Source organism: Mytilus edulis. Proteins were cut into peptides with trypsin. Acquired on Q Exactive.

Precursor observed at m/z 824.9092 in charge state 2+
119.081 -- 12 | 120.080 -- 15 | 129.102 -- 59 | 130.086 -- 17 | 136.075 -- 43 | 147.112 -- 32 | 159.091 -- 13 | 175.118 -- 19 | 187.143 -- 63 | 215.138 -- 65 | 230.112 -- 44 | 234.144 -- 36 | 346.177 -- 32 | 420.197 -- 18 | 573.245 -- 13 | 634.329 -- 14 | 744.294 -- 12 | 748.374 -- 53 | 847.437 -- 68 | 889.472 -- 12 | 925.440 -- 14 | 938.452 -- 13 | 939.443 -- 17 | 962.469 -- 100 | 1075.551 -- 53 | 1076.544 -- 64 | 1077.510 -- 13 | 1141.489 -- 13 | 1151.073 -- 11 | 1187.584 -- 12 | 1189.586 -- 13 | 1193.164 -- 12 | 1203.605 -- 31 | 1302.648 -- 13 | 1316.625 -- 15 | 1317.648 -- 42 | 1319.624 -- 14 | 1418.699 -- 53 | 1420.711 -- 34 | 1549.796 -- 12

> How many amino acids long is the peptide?
Residue count: 14.

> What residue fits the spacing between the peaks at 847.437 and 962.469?
Taking the difference yields 115.032, in agreement with aspartate (D), residue mass 115.027.

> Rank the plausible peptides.
TQTDQLDVNTIMNR
Estimated confidence: 0.90

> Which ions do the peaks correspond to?
y8 = 962.469; y7 = 847.437; y9 = 1075.551; y6 = 748.374; b2 = 230.112; int(TIM) = 346.177; y10 = 1203.605; y1 = 175.118; y3 = 420.197; y5 = 634.329